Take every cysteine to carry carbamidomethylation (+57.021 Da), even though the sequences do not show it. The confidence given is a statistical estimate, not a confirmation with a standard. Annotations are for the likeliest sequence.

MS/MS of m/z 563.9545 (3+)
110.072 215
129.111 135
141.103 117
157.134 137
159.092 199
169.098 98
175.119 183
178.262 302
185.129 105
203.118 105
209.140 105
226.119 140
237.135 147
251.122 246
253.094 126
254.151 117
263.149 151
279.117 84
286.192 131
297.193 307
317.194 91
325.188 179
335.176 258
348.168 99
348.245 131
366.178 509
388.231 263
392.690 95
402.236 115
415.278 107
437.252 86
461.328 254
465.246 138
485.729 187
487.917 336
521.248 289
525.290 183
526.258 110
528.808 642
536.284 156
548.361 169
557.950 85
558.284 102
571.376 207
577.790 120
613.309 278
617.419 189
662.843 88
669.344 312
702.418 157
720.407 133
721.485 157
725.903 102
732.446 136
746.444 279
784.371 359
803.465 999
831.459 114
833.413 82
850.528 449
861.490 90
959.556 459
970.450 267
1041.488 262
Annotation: b3 (366.178) | y8 (784.371) | y14+++ (487.917) | y7 (669.344) | y10++ (521.248) | y12++ (613.309) | y9 (970.450) | y4 (388.231) | y10 (1041.488) | y7++ (335.176) | imm. H (110.072) | imm. W (159.092) | y9++ (485.729) | y1 (175.119) | y5 (525.290) | b6++ (325.188) | b5 (536.284) | y5++ (263.149) | int(HV) (237.135) | b4 (465.246) | int(AI-CO) (157.134) | b7 (720.407) | int(DH) (253.094) | y11++ (577.790) | y15+++ (526.258) | int(HV-CO) (209.140) | int(AI) (185.129) | precursor-NH3+++ (558.284) | b3-H2O (348.168) | y8++ (392.690) | y3 (317.194) | y13++ (662.843) | a4 (437.252) | precursor-H2O+++ (557.950)
Proposed peptides:
1. IDHVAIAWDGSHAAAR (99%)
Elemental formula: C74H112N24O22; Calculated mass: 1688.8383 Da; Error: +2.0 ppm; Explained intensity: 49%; Cleavages seen: 13 of 15; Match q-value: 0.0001; From protein: Universal stress UspA protein (RHE_PC00109, Q2K1F4); Protein's organism: Rhizobium etli; Order not shown by the fragments: G10-S11

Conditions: The sample was taken from Rhizobium etli CFN 42. Sample details: strain: CFN42; material: free-living cells; setting: free-living culture; time: 6 h growth; medium: minimal medium with ammonium chloride and succinate. The enzyme used for digestion was trypsin. Spectra were acquired by HCD fragmentation; the instrument was LTQ.